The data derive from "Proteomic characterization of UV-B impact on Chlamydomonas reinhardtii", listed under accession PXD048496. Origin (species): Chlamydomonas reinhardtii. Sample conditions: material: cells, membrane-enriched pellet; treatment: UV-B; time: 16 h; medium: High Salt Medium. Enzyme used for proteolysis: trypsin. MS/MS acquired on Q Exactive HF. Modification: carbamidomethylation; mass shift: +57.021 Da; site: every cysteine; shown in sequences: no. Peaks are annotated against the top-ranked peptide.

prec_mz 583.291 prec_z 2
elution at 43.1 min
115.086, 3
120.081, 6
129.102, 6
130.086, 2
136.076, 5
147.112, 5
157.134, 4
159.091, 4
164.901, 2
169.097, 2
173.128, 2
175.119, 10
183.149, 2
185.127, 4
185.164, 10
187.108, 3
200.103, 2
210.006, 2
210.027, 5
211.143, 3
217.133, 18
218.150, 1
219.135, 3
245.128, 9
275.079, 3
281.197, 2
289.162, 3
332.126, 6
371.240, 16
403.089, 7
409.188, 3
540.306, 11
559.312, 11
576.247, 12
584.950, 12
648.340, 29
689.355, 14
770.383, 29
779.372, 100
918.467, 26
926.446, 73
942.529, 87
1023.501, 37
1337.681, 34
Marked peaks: 147.112 -> y1, 218.150 -> y2, 648.340 -> y6, 779.372 -> y7, 926.446 -> y8, 1023.501 -> y9, 129.102 -> y1-H2O, 130.086 -> y1-NH3, 115.086 -> a2, 169.097 -> internal-AP, 217.133 -> internal-PF-CO, 245.128 -> internal-PF, 332.126 -> internal-MEA, 576.247 -> internal-PFMEA, 120.081 -> imm(F)
Ranking:
#1 AAPFMEAMVAK (confident)
Formula: C52H84N12O14S2; Monoisotopic mass: 1164.5671 Da; Explained intensity: 49%; Bonds covered: 6 of 10; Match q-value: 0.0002; Taxon: Chlamydomonas reinhardtii; Observed mass: 1164.567 Da; Order not fixed by the main ion series: E6-V9